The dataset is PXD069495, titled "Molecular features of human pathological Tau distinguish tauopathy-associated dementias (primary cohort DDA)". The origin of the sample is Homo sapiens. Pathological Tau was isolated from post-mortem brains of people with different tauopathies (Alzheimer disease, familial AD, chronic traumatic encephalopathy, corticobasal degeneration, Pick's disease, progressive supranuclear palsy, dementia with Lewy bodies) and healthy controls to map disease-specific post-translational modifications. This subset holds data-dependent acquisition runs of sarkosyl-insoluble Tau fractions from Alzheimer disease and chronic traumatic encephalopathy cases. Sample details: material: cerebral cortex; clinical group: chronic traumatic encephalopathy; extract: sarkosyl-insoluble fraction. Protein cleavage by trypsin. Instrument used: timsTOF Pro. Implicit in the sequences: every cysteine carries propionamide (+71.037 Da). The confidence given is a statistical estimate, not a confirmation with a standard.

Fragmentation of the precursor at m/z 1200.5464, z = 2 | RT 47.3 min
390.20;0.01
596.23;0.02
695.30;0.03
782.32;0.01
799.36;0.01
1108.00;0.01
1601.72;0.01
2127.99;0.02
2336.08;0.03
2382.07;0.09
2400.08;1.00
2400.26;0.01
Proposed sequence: QGSPDQVSPVSEM[Oxidation]TSTSLYQDK
Conf.: 60%
Next best: none of these (confidence 40%)
Neutral mass: 2399.078 Da
Ion assignments: [(390.20, "y(3)"), (1601.72, "y(14)"), (2127.99, "y(19)"), (1108.00, "y(20)++"), (799.36, "b(8)"), (596.23, "b(6)-NH3"), (695.30, "b(7)-NH3"), (782.32, "b(8)-NH3"), (2400.08, "p")]